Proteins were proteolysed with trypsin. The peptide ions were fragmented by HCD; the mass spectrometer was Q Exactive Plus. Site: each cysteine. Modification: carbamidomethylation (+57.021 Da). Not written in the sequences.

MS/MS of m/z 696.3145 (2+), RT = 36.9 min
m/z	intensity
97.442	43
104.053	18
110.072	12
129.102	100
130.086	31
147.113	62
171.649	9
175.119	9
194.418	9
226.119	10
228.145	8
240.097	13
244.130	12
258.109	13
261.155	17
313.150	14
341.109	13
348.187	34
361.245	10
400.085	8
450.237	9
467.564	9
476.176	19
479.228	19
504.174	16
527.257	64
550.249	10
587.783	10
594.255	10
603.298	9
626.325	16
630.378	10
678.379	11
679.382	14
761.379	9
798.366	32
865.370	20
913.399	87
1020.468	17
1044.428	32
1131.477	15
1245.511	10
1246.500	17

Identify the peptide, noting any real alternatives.
RAPSDVGDDMSNK
Conf.: 99%

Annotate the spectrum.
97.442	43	?
104.053	18	immonium M
110.072	12	?
129.102	100	y1-18
130.086	31	y1-17
147.113	62	y1
171.649	9	?
175.119	9	?
194.418	9	?
226.119	10	?
228.145	8	b2
240.097	13	?
244.130	12	y2-17
258.109	13	?
261.155	17	y2
313.150	14	?
341.109	13	?
348.187	34	y3
361.245	10	?
400.085	8	?
450.237	9	?
467.564	9	?
476.176	19	?
479.228	19	y4
504.174	16	?
527.257	64	b5
550.249	10	?
587.783	10	?
594.255	10	y5
603.298	9	?
626.325	16	b6
630.378	10	?
678.379	11	?
679.382	14	?
761.379	9	?
798.366	32	b8
865.370	20	y8
913.399	87	b9
1020.468	17	?
1044.428	32	?
1131.477	15	b11
1245.511	10	b12
1246.500	17	?